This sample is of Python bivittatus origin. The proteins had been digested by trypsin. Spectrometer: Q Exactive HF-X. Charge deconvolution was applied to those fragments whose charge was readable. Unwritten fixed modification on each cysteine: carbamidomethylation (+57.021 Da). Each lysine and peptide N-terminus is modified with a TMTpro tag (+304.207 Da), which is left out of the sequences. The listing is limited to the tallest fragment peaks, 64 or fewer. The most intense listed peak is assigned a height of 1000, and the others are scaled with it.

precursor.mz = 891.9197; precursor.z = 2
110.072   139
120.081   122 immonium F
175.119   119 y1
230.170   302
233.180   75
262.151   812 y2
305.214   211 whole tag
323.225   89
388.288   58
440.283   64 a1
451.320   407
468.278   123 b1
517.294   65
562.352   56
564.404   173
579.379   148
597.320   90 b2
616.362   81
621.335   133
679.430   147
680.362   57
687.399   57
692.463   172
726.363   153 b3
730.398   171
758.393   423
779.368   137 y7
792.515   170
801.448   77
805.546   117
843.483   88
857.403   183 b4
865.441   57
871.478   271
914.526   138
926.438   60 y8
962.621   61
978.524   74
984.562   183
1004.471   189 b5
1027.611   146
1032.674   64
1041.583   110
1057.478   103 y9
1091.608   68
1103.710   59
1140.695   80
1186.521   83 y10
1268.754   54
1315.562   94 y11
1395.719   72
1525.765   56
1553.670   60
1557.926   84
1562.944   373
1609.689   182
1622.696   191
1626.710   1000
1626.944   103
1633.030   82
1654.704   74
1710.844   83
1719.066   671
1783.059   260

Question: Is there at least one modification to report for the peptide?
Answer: No, there is none to report.

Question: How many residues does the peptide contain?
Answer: 12 residues long.

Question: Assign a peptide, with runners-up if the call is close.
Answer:
- YEEMFPAFSDSR, 0.99

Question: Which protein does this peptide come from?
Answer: Alpha-soluble NSF attachment protein isoform X2 (NAPA, A0A9F5IVT5), residues 231 to 242.